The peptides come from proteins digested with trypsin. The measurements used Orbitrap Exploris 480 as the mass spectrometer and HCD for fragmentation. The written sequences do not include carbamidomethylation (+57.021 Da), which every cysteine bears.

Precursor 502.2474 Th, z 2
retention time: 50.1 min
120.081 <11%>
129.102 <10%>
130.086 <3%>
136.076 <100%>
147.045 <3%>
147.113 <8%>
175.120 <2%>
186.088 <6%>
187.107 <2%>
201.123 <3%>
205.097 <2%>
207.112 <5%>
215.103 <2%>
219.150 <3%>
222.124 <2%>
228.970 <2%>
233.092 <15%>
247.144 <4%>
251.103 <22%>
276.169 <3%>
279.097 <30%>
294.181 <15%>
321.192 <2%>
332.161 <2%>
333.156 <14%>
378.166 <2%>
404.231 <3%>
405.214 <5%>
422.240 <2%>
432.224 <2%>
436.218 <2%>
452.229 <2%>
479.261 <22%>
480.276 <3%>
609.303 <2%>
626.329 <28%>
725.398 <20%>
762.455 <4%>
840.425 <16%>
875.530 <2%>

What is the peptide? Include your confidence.
YDVFGQFK - 99%

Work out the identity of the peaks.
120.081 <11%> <imm. F>
129.102 <10%> <y1-H2O>
130.086 <3%> <y1-NH3>
136.076 <100%> <imm. Y>
147.045 <3%> <?>
147.113 <8%> <y1>
175.120 <2%> <?>
186.088 <6%> <int. GQ>
187.107 <2%> <int. DV-CO>
201.123 <3%> <?>
205.097 <2%> <int. FG>
207.112 <5%> <?>
215.103 <2%> <int. DV>
219.150 <3%> <int. VF-CO>
222.124 <2%> <?>
228.970 <2%> <?>
233.092 <15%> <?>
247.144 <4%> <int. VF>
251.103 <22%> <a2>
276.169 <3%> <y2-H2O>
279.097 <30%> <b2>
294.181 <15%> <y2>
321.192 <2%> <?>
332.161 <2%> <?>
333.156 <14%> <int. FGQ>
378.166 <2%> <b3>
404.231 <3%> <y3-H2O>
405.214 <5%> <y3-NH3>
422.240 <2%> <y3>
432.224 <2%> <int. VFGQ>
436.218 <2%> <?>
452.229 <2%> <?>
479.261 <22%> <y4>
480.276 <3%> <?>
609.303 <2%> <y5-NH3>
626.329 <28%> <y5>
725.398 <20%> <y6>
762.455 <4%> <?>
840.425 <16%> <y7>
875.530 <2%> <?>

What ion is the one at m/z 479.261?
For m/z 479.261, the assignment is y4: the last 4 residues (GQFK), charge 1+.